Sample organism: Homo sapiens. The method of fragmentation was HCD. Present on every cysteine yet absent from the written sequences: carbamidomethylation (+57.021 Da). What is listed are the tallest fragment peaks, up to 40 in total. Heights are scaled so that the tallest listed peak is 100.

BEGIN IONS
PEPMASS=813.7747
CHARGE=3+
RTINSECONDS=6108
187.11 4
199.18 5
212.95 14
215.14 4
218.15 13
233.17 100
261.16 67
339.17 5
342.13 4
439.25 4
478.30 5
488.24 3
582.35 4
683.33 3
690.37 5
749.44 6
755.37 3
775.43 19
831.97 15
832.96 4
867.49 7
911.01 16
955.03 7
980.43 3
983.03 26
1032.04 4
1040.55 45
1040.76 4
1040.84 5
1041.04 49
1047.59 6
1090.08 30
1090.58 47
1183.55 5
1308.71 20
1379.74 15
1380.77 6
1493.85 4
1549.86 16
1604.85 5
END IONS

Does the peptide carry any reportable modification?
No, none to report.

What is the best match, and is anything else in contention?
1. FLVDGSSALGLANFNAIRDFIAK (confident, 99%)

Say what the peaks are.
ion	m/z
a(2)	233.17
b(2)	261.16
y(21)²⁺ 13C	1090.58
y(20)²⁺	1040.55
y(21)²⁺	1090.08
y(19)²⁺	983.03
y(11)	1308.71
y(14)²⁺	775.43
y(14)	1549.86
y(17)²⁺	911.01
y(15)²⁺	831.97
y(12)	1379.74
y(2)	218.15
y(16)²⁺	867.49
y(9)	1047.59
y(6)	749.44
y(12)²⁺	690.37
y(4)	478.30
y(20)-NH3²⁺	1032.04

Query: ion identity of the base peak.
The peak at m/z 233.17 comes from a(2), that is, the first 2 residues (FL), charge 1+, minus CO.

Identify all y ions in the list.
y2, y4, y6, y9, y11, y12, y14, y15, y16, y17, y19, y20 and y21.